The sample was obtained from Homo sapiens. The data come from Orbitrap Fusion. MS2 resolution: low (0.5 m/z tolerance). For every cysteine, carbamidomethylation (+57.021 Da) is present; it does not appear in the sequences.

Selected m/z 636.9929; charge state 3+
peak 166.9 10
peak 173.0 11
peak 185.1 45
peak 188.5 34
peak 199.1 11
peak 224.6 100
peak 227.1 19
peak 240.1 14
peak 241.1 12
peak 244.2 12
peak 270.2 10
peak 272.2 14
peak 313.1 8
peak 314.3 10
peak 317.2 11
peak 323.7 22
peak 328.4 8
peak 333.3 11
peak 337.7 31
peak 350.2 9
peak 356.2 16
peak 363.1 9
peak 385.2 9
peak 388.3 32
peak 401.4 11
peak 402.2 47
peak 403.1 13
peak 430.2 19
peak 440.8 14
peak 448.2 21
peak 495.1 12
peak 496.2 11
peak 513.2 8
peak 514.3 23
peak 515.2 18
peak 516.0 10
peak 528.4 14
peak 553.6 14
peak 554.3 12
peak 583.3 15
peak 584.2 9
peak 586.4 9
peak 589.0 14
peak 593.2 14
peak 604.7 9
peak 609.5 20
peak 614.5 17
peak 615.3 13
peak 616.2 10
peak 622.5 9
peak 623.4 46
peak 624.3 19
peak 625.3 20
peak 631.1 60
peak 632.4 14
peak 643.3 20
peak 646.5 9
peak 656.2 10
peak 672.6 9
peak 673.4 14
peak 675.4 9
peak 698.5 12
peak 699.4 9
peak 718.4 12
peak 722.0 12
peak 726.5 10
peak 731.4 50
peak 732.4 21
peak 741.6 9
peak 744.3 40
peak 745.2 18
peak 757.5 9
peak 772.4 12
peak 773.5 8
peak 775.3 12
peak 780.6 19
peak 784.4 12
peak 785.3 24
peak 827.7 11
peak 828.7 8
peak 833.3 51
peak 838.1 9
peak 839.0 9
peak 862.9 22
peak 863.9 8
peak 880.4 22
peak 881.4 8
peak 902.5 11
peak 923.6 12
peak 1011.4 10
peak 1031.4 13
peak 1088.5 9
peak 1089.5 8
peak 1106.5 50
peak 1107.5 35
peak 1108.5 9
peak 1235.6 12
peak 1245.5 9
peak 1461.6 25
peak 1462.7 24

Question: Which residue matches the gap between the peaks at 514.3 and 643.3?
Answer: The difference is 129.0, which corresponds to glutamate (E), residue mass 129.0.

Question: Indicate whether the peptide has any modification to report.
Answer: Yes, the following: a heavy SILAC label on R1, a heavy SILAC label on R2, a heavy SILAC label on K9 and a heavy SILAC label on R15.

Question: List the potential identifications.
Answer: R(+10.01)R(+10.01)DPEEPEK(+8.01)TELSER(+10.01) [firm, 99%]

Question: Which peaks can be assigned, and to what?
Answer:
  185.1 y1
  514.3 y4
  643.3 y5
  744.3 y6
  880.4 y7
  440.8 y7^2
  1106.5 y9
  1235.6 y10
  1461.6 y12
  731.4 y12^2
  333.3 b2
  448.2 b3
  224.6 b3^2
  337.7 b5^2
  402.2 b6^2
  583.3 b9^2
  698.5 b11^2
  430.2 b3-H2O
  785.3 b6-H2O
  1011.4 b8-H2O
  862.9 b14^2 or y14-H2O^2
  631.1 prec-H2O^3
  745.2 y6 13C
  881.4 y7 13C
  1107.5 y9 13C
  1462.7 y12 13C